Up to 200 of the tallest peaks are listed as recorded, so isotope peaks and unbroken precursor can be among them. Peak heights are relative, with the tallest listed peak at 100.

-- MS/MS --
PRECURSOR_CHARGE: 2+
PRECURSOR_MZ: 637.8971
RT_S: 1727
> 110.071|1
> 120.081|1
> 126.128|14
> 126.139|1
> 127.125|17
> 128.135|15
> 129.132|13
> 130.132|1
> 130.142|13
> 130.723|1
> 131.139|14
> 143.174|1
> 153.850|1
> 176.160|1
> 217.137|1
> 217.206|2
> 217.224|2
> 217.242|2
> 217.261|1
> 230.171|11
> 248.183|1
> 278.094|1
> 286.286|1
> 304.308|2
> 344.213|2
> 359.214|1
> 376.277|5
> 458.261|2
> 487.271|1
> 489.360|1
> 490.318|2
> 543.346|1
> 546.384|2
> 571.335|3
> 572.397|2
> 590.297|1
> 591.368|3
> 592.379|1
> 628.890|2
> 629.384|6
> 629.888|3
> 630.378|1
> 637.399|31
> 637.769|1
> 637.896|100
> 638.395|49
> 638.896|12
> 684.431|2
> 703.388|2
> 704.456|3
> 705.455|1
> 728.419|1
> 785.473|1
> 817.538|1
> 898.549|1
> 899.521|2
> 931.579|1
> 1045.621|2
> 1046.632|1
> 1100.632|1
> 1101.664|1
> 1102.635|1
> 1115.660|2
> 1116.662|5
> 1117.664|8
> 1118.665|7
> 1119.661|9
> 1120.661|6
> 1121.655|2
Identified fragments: y(1) +K(tmt) (376.277); y(2) +N (490.318); y(3) +T (591.368); y(4) +L (704.456); y(5) +L (817.538); y(6) +N (931.579); b(1) +(tmt)-N (344.213); b(2) +N (458.261); b(3) +L (571.335); b(4) +L (684.431); b(5) +T (785.473); b(6) +N (899.521); a(3) (543.346); precursor-H2O 2+ (628.890); precursor-NH3 2+ (629.384); precursor 2+ (637.896); whole tag (230.171); tag reporter (126.128); tag reporter (127.125); tag reporter (128.135); tag reporter (129.132); tag reporter (130.132); tag reporter (130.142); tag reporter (131.139); precursor-NH3 2+ isotope (629.888); precursor 2+ isotope (638.395); precursor 2+ 2nd isotope (638.896); y(4) isotope (705.455)
Call: (tmt)-NNLLTNK(tmt)
Conf.: 0.99
PTMs: a TMT 6/10/11-plex tag on the N-terminus and a TMT 6/10/11-plex tag on K7 | Formula: C50[13C]8H101N13[15N]2O16 | Theoretical neutral mass: 1273.7760 Da | Share of listed intensity explained: 74% | Cleavages seen: 6 of 6 | Protein's organism: Rattus norvegicus

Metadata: The sample was taken from Rattus norvegicus. Conditions of this sample: material: adenohypophysis; multiplexed conditions: negative control and GnRH (gonadorelin) treated. Protease used: trypsin. The instrument was Q Exactive HF, and the fragmentation method was HCD.